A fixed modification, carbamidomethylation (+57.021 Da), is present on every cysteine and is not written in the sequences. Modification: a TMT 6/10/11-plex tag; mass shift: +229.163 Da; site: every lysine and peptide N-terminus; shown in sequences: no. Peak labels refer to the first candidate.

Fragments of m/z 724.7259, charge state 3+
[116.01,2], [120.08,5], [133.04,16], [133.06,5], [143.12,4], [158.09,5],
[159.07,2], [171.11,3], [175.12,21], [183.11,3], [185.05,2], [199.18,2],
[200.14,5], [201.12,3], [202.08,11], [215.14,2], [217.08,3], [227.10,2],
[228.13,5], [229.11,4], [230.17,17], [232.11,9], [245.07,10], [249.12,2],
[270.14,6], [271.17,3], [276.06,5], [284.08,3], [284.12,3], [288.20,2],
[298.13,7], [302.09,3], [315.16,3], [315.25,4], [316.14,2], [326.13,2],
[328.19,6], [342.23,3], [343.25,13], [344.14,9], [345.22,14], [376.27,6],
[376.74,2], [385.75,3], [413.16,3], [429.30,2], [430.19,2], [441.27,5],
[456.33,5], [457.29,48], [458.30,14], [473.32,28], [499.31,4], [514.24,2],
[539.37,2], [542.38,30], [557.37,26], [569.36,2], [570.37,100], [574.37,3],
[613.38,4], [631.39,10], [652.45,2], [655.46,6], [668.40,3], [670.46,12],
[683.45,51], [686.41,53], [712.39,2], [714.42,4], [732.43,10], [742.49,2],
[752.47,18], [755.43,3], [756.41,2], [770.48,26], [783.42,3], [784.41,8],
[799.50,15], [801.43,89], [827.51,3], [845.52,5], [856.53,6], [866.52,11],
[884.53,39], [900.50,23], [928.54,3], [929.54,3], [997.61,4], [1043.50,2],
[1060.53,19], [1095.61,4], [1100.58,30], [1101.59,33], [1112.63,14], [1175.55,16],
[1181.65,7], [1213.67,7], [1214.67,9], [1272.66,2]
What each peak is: 175.12 is y1 +R | 288.20 is y2 +I | 345.22 is y3 +G | 458.30 is y4 +I | 557.37 is y5 +V | 686.41 is y6 +E | 801.43 is y7 +N[+0.9840] | 900.50 is y8 +V | 1060.53 is y9 +C | 1175.55 is y10 +D | 343.25 is b1 +L | 457.29 is b2 +N | 570.37 is b3 +I | 683.45 is b4 +I | 770.48 is b5 +S | 884.53 is b6 +N | 997.61 is b7 +L | 1112.63 is b8 +D | 1272.66 is b9 +C | 158.09 is y1-NH3 | 271.17 is y2-NH3 | 328.19 is y3-NH3 | 441.27 is y4-NH3 | 668.40 is y6-H2O | 783.42 is y7-H2O | 784.41 is y7-NH3 | 1043.50 is y9-NH3 | 752.47 is b5-H2O | 866.52 is b6-H2O | 1095.61 is b8-NH3 | 315.25 is a1 | 429.30 is a2 | 542.38 is a3 | 655.46 is a4 | 742.49 is a5 | 856.53 is a6 | 143.12 is internal-IG-CO | 171.11 is internal-IG | 183.11 is internal-IS-H2O | 200.14 is internal-NI-CO | 201.12 is internal-IS | 202.08 is internal-SN | 217.08 is internal-N[+0.9840]E-CO | 228.13 is internal-NI | 229.11 is internal-LD | 245.07 is internal-N[+0.9840]E | 276.06 is internal-DC | 315.16 is internal-ISN | 326.13 is internal-VN[+0.9840]E-H2O | 344.14 is internal-VN[+0.9840]E | 430.19 is internal-SNLD | 133.04 is C(cam) immonium | 230.17 is whole tag
ID: LNIISNLDCVN[+0.9840]EVIGIR [near certain, 99%]
Elemental formula: C91[13C]4H163N24[15N]O30S
Monoisotopic mass: 2171.1823 Da
Mass error: -12.2 ppm
Share of listed intensity explained: 74%
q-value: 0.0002
Precursor neutral mass: 2171.156 Da

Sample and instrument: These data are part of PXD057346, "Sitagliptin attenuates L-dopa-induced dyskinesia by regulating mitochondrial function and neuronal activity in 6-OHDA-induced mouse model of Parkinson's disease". The sample originates from Mus musculus. Proteins were subjected to digestion with trypsin. These are HCD spectra acquired on Orbitrap Exploris 240.